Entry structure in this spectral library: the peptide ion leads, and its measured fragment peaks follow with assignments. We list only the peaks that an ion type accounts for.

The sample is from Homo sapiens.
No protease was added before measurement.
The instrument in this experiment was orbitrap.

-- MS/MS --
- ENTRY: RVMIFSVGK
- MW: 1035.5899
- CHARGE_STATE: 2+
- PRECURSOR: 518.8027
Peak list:
805.4745 (rel. 100.00) = a7
129.1022 (rel. 83.98) = y1-H2O
734.4014 (rel. 83.91) = b6
204.1343 (rel. 64.00) = y2
120.0808 (rel. 61.87) = imm(F)
706.4064 (rel. 46.40) = a6
500.3011 (rel. 38.02) = b4
647.3685 (rel. 34.11) = b5
716.3911 (rel. 33.63) = b6-H2O
130.0862 (rel. 31.25) = y1-NH3
147.1127 (rel. 30.20) = y1
1036.5962 (rel. 25.48) = precursor
186.1236 (rel. 23.66) = y2-H2O
890.4918 (rel. 20.79) = b8
239.1495 (rel. 20.10) = b2-NH3
619.3741 (rel. 19.97) = a5
833.4700 (rel. 18.26) = b7
862.4965 (rel. 14.43) = a8
187.1079 (rel. 12.99) = y2-NH3
472.3061 (rel. 12.53) = a4
387.2172 (rel. 11.72) = b3
303.2024 (rel. 11.67) = y3
630.3402 (rel. 9.20) = b5-NH3
370.1896 (rel. 7.57) = b3-NH3
483.2762 (rel. 6.52) = b4-NH3
Confidence: very strong, 99%